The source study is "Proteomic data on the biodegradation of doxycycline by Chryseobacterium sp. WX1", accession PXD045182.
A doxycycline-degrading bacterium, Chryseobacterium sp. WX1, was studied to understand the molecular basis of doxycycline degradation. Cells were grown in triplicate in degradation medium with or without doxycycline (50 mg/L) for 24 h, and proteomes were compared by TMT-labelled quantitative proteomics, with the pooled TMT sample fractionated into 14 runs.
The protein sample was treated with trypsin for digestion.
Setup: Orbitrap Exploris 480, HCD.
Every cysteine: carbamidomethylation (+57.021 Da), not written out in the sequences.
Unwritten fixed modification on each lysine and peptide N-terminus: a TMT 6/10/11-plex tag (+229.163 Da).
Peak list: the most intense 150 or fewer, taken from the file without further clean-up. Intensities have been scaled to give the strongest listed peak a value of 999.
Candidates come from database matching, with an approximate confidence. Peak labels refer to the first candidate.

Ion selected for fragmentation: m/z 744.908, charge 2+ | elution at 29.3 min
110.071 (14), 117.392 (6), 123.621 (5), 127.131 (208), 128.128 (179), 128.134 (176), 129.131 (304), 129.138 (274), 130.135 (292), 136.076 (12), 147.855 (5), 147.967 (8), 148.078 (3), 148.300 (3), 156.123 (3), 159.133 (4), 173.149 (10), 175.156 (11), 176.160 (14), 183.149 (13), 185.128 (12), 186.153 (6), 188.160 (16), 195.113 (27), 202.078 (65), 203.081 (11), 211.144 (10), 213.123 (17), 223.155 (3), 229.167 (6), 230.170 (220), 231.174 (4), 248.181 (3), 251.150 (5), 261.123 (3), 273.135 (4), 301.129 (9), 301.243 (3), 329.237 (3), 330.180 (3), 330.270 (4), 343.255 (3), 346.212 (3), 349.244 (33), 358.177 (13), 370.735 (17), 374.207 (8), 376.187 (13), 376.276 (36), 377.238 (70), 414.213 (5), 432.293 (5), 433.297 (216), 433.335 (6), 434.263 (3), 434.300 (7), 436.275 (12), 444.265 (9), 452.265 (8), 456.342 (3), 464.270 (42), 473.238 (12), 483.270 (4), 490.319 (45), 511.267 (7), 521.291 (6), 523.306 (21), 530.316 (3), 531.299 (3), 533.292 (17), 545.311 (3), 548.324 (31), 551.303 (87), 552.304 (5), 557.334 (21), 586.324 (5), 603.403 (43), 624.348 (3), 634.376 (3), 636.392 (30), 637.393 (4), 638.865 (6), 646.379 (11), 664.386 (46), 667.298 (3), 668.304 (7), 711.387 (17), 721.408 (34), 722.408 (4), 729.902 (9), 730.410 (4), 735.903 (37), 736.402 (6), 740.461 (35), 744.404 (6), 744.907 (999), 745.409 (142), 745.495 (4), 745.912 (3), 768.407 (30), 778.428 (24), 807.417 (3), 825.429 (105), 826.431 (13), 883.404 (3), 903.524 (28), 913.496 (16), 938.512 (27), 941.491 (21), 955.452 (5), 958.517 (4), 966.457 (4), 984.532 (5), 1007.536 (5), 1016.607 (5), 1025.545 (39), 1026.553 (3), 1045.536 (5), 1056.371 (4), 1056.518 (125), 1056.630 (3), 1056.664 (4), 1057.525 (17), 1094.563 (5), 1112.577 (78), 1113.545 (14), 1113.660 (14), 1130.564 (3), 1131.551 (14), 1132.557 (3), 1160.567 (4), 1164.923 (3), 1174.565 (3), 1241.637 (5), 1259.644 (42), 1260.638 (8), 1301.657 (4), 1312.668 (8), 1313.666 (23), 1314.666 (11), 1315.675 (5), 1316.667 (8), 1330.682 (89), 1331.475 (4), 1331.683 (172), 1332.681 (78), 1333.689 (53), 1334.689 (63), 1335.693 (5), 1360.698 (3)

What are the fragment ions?
y1 = 376.276 | y2 = 433.297 | y3 = 548.324 | y4 = 711.387 | y5 = 768.407 | y6 = 825.429 | y7 = 938.512 | y8 = 1025.545 | y9 = 1112.577 | b1 = 377.238 | b2 = 464.270 | b3 = 551.303 | b4 = 664.386 | b5 = 721.408 | b6 = 778.428 | b7 = 941.491 | b8 = 1056.518 | b9 = 1113.545 | y3-H2O = 530.316 | y3-NH3 = 531.299 | y6-H2O = 807.417 | y8-H2O = 1007.536 | y9-H2O = 1094.563 | b3-H2O = 533.292 | b4-H2O = 646.379 | a1 = 349.244 | a2 = 436.275 | a3 = 523.306 | a4 = 636.392 | a7 = 913.496 | parent-H2O^2 = 735.903 | parent^2 = 744.907 | immonium Y = 136.076 | cleaved tag = 230.170 | tag reporter = 127.131 | tag reporter = 128.128 | tag reporter = 128.134 | tag reporter = 129.131 | tag reporter = 129.138 | tag reporter = 130.135 | cleaved tag isotope = 231.174 | y2 isotope = 434.300 | b3 isotope = 552.304 | a4 isotope = 637.393 | b5 isotope = 722.408 | parent-H2O^2 isotope = 736.402 | parent^2 isotope = 745.409 | parent^2 2nd isotope = 745.912 | y6 isotope = 826.431 | y8 isotope = 1026.553 | b8 isotope = 1057.525

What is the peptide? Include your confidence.
#1 FSSIGGYDGK (high)

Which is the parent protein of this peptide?
Type IX secretion system outer membrane channel protein PorV (porV, A0A411DIV8, Chryseobacterium indologenes), residues 201 to 210.

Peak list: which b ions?
b1, b2, b3, b4, b5, b6, b7, b8 and b9.

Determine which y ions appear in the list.
y1, y2, y3, y4, y5, y6, y7, y8 and y9.

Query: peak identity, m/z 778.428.
Ion b6 is the peak at m/z 778.428: the first 6 residues (FSSIGG), charge 1+.